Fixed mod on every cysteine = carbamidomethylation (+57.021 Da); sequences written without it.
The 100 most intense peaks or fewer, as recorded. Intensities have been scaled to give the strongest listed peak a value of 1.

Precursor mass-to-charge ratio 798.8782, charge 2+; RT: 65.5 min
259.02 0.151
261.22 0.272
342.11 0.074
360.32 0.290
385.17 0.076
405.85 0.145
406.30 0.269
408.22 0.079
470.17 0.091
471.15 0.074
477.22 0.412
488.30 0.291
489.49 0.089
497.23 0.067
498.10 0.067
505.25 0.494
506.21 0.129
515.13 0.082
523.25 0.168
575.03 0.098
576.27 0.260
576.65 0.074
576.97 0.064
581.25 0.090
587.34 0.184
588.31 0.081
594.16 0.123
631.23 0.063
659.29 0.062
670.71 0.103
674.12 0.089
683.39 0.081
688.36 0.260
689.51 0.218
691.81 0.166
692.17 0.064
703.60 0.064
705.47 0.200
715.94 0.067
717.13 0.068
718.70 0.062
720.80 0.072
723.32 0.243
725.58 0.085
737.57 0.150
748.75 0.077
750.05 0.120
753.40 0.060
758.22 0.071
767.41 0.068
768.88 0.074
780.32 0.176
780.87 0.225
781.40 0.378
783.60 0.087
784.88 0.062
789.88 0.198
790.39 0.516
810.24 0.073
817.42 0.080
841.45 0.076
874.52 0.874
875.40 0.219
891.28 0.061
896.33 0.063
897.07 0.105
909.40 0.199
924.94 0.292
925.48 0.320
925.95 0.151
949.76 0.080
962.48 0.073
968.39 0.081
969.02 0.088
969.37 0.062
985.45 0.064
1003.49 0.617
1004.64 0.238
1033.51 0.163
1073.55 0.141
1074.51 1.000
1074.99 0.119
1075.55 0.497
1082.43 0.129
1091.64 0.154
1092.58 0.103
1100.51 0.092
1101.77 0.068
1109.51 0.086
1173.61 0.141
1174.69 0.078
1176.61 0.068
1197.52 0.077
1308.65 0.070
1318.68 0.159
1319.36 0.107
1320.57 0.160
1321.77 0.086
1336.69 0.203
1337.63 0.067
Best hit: EM(ox)FVAEGETVQVGGK
Conf.: 99%
Other contenders: none
Mods: oxidation on M2
Formula: C68H109N17O25S
Monoisotopic mass: 1595.7501 Da
Precursor error: -5.2 ppm
Share of listed intensity explained: 48%
Bond coverage: 11 of 14
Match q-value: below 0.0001
Stretches of unproven order: E1-M2, G13-K15
Assignments: {"259.02": "b2-18", "261.22": "y3", "360.32": "y4", "488.30": "y5", "489.49": "y5 isotope", "505.25": "b4-18", "506.21": "b4-18 isotope", "523.25": "b4", "576.27": "b5-18", "587.34": "y6", "588.31": "y6 isotope", "594.16": "b5", "688.36": "y7", "723.32": "b6", "780.32": "b7", "789.88": "prec-18^2", "817.42": "y8", "874.52": "y9", "875.40": "y9 isotope", "891.28": "b8-18", "909.40": "b8", "985.45": "y10-18", "1003.49": "y10", "1004.64": "y10 isotope", "1074.51": "y11", "1109.51": "b10", "1173.61": "y12", "1174.69": "y12 isotope", "1308.65": "a12", "1318.68": "b12-18", "1320.57": "y13", "1321.77": "y13 isotope", "1336.69": "b12", "1337.63": "b12 isotope"}

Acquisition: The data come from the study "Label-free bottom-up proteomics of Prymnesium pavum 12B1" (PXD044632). Organism(s): Prymnesium parvum. Sample conditions: strain: 12B1; material: lyophilized cell pellet; extract: tryptic peptides (urea/SDS lysate). Digestion enzyme: trypsin. Tandem mass spectra were obtained on Orbitrap Fusion by means of CID fragmentation. Fragment masses are of low resolution, good to about 0.5 m/z.